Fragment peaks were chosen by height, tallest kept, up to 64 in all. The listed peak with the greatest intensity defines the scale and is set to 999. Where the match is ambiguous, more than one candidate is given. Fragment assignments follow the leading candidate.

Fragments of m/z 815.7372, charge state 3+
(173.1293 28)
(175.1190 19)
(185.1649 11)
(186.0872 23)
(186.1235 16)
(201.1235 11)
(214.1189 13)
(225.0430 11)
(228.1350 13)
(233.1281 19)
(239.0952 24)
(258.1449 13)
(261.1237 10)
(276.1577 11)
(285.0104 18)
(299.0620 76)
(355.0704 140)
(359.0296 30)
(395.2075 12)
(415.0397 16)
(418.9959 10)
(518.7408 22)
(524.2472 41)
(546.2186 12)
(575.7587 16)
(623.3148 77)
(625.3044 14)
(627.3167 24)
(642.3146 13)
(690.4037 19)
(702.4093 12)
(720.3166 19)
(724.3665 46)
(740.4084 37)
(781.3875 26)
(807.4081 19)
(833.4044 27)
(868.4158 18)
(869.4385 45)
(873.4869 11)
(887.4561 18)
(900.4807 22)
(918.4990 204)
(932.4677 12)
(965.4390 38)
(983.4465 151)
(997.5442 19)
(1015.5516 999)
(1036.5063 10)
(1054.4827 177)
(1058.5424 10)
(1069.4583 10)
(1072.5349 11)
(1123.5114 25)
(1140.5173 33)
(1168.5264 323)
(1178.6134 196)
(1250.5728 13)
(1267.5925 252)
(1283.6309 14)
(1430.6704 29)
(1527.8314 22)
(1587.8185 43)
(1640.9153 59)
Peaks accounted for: 173.1293 = a2, 186.0872 = internal AN, 186.1235 = internal NV-CO, 201.1235 = b2, 214.1189 = internal NV, 233.1281 = internal YP-CO, 258.1449 = b3, 261.1237 = internal YP, 276.1577 = y2, 395.2075 = b4, 518.7408 = b11-H2O 2+, 524.2472 = b5, 575.7587 = b12-H2O 2+, 623.3148 = b6, 627.3167 = internal PPMSTL, 690.4037 = y6, 724.3665 = b7, 781.3875 = b8, 868.4158 = b9, 900.4807 = y8-H2O, 918.4990 = y8, 965.4390 = b10-H2O, 983.4465 = b10, 997.5442 = y9-H2O, 1015.5516 = y9, 1054.4827 = b11, 1168.5264 = b12, 1178.6134 = y10, 1250.5728 = b13-NH3, 1267.5925 = b13, 1430.6704 = b14
Sequences that fit:
  SLGHEVTGSDANVYPPMSTLLEK (0.99)
Modified residues: none
Molecular formula: C106H169N27O37S
Precursor mass error: +0.2 ppm
Matched intensity: 77%
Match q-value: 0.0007
Observed mass: 2444.190 Da

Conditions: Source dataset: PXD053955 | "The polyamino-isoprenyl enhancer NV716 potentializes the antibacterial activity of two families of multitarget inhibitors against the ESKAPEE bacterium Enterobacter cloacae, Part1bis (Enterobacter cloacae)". Sample from Enterobacter cloacae. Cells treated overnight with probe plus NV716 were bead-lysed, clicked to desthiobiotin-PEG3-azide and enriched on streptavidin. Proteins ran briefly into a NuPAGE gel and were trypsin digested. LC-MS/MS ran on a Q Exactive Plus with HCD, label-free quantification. Sample conditions: strain: ATCC 23355; material: cell lysate; extract: streptavidin enrichment of click-labelled proteins. The protein sample was treated with trypsin for digestion. Measured on Q Exactive Plus. The peak lists were processed by MaxQuant, which moves fragments of known charge to their 1+ m/z.